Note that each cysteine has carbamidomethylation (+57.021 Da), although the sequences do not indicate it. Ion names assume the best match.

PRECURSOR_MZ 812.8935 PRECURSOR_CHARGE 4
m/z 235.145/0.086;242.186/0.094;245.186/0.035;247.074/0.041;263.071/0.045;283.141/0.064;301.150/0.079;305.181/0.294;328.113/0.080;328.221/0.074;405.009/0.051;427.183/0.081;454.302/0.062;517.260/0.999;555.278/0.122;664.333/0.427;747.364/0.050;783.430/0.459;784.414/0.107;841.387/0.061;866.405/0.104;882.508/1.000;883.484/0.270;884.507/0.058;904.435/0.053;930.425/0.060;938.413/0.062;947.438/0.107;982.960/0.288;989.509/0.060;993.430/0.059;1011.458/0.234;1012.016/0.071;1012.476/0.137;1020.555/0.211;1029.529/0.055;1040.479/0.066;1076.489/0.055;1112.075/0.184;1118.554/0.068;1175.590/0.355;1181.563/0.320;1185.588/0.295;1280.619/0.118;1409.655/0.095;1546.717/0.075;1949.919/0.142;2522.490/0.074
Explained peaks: b_8 = 882.508; y_5 = 517.260; b_7 = 783.430; y_6 = 664.333; b_22-NH3 2+ = 1175.590; y_11 = 1181.563; b_11 = 1185.588; y_3 = 305.181; y_18 2+ = 982.960; y_9 = 1011.458; y_12 = 1280.619; y_17 2+ = 947.438; y_13 = 1409.655; internal LK = 242.186; internal PDDV = 427.183; internal PDD = 328.113; y_14 = 1546.717; b_3 = 328.221; y_9-H2O = 993.430; y_7-CH4SO = 747.364; internal MD = 247.074
Assignment: TLLKPDDVMDGVASM(ox)IHEVGIEAM(ox)FPDGTK (confidence 0.90)
Calculated monoisotopic mass: 3247.5451 Da
Error: -0.1 ppm
Share of listed intensity explained: 69%
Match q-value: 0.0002
Residues whose order the peaks leave open: T1-L3, K4-D7, M9-G11, S14-I16, G20-I21, E22-M24, P26-D27, G28-K30

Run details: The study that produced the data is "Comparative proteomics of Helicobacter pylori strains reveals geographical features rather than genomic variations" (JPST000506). Conditions of this sample: organism: Helicobacter pylori. Enzymatic digestion was performed using trypsin.